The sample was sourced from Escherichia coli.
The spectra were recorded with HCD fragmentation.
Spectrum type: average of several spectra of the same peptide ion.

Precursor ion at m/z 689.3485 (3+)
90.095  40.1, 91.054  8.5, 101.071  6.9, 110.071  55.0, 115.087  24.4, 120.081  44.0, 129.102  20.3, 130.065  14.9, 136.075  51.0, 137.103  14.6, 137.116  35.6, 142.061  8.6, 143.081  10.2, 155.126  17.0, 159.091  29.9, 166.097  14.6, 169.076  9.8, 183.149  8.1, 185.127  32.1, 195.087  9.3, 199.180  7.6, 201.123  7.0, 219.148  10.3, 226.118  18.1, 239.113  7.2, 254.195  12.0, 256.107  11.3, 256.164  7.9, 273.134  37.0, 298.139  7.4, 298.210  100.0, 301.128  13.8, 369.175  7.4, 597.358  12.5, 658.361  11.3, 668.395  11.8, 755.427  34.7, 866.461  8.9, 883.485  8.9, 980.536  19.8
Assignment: NWIDK[Label:13C(6)15N(2)]EEYPQSAAIDLR[Label:13C(6)15N(4)] (very high)
Chemical formula: C79[13C]12H138N18[15N]6O30
Backbone bonds with an ion: 8 of 16
Residues the ladder does not order: N1-W2, I3-Y8, A13-D15
Peak assignments: Imm-Q at 101.071, int AA-CO at 115.087, Imm-Y at 136.075, int AA at 143.081, Imm-W at 159.091, y(1) at 185.127, int PQ at 226.118, int AAI at 256.164, a(2) at 273.134, y(2) at 298.210, b(2) at 301.128, y(5) at 597.358, y(6) at 668.395, y(7) at 755.427, y(8)-NH3 at 866.461, y(8) at 883.485, y(9) at 980.536